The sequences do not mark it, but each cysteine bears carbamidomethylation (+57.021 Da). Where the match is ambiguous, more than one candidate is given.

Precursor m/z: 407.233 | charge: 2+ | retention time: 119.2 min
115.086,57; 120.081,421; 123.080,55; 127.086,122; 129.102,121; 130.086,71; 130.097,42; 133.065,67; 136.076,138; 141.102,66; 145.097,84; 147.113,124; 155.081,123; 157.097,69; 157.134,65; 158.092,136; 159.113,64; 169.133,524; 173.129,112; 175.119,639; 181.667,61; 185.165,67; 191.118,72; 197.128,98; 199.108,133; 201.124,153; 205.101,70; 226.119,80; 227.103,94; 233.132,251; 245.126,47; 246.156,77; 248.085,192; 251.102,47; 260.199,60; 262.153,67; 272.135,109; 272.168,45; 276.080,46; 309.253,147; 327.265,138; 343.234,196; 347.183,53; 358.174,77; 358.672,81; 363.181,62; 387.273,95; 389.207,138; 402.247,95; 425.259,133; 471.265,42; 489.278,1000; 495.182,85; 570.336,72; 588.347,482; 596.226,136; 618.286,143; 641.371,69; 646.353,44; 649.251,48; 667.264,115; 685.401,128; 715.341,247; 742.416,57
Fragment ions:
y1 +R	175.119
y3 +IN	402.247
y4 +S	489.278
y5 +V	588.347
y6 +P	685.401
y7 +G	742.416
b3 +AGP	226.119
y1-NH3	158.092
y2-NH3	272.135
y4-H2O	471.265
y5-H2O	570.336
Peptide candidates:
1) AGPVSINR (99%)
Mods: none
Formula: C34H60N12O11
Intensity explained: 32%
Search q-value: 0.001
From protein: Probable conserved transmembrane protein (Rv1707, O33206)
Protein positions: 184-191

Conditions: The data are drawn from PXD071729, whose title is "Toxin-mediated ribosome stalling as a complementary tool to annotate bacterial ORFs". Sampled organism(s): Mycobacterium tuberculosis H37Rv. The digest was prepared with trypsin. The instrument in this experiment was Orbitrap Eclipse.